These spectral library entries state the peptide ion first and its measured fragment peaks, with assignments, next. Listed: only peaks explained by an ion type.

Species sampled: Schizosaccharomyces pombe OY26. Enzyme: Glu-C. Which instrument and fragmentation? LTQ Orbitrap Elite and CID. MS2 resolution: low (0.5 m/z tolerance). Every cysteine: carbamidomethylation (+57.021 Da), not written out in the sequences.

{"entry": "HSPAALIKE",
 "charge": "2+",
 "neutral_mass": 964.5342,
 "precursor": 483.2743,
 "x": [225.07, 276.13, 389.39, 446.29, 559.32, 577.45, 578.41, 644.46, 672.45, 673.47, 690.43, 691.48, 741.50, 742.47, 828.58],
 "rel": [37, 30, 7, 11, 23, 40, 12, 9, 100, 29, 54, 17, 69, 20, 14],
 "ion": ["b_2", "y_2", "y_3", "b_5-H2O", "b_6-H2O", "b_6", "b_6 13C", "y_6", "b_7-H2O", "b_7-H2O 13C", "b_7", "b_7 13C", "y_7", "y_7 13C", "y_8"]}
Est. probability: 99%

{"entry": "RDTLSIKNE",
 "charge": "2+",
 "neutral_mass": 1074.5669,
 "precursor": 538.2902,
 "x": [261.99, 272.05, 373.10, 390.08, 460.22, 464.97, 503.19, 545.28, 573.30, 590.20, 658.34, 668.32, 686.32, 687.33, 703.41, 704.44, 814.39, 815.39],
 "rel": [21, 9, 12, 20, 55, 82, 14, 6, 29, 6, 24, 12, 100, 27, 24, 8, 88, 29],
 "ion": ["y_2", "b_2", "b_3", "y_3", "y_8++", "b_8++", "y_4", "a_5", "b_5", "y_5", "a_6", "b_6-H2O", "b_6", "b_6 13C", "y_6", "y_6 13C", "b_7", "b_7 13C"]}
Est. probability: 99%